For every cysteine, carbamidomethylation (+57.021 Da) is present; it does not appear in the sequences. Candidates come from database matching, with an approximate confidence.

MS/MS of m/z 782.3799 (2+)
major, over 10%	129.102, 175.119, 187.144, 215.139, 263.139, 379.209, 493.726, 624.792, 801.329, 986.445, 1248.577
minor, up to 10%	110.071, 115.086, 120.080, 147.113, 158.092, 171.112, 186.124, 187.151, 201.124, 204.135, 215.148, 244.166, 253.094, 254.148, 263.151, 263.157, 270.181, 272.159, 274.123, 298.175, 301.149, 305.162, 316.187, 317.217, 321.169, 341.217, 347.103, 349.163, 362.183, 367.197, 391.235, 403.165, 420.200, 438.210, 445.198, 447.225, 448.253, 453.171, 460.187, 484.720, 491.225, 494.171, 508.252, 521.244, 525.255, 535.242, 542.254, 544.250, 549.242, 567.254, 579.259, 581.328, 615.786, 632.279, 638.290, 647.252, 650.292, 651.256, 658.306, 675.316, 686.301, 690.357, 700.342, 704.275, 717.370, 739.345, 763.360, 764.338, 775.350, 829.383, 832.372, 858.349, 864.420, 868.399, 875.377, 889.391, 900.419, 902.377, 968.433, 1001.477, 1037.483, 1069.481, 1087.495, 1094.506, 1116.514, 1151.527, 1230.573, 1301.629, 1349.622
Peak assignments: 263.139 y2; 391.235 y3; 448.253 y4; 700.342 y6; 829.383 y7; 900.419 y8; 1037.483 y9; 1094.506 y10; 1151.527 y11; 1248.577 y12; 624.792 y12++; 1349.622 y13; 675.316 y13++; 215.139 b2; 316.187 b3; 864.420 b9; 1001.477 b10; 1116.514 b11; 1301.629 b13; 567.254 y11-H2O++; 1230.573 y12-H2O; 615.786 y12-H2O++; 298.175 b3-H2O; 717.370 b8-H2O; 187.144 a2; 186.124 int GK; 253.094 int HD; 301.149 int DGK; 349.163 int PGGH; 420.200 int PGGHA; 438.210 int HDGK; 453.171 int AEHD; 549.242 int PGGHAE; 110.071 imm(H); 120.080 imm(F)
Possible peptides:
#1 TLTPGGHAEHDGKPF (0.99)
Mass error: -1.6 ppm | Share of listed intensity explained: 51% | Cleavages seen: 12 of 14 | Source protein: Cysteine-rich protein 2 (CRIP2, P52943) | Species: Homo sapiens | Measured neutral mass: 1562.745 Da | Order not fixed by the main ion series: T1-L2, P14-F15

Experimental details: In terms of species, the sample is from Homo sapiens. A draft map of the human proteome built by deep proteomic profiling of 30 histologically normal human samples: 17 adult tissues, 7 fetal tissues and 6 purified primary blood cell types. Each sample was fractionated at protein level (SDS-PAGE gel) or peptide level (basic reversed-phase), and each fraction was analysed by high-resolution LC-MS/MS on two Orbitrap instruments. The method of fragmentation was HCD.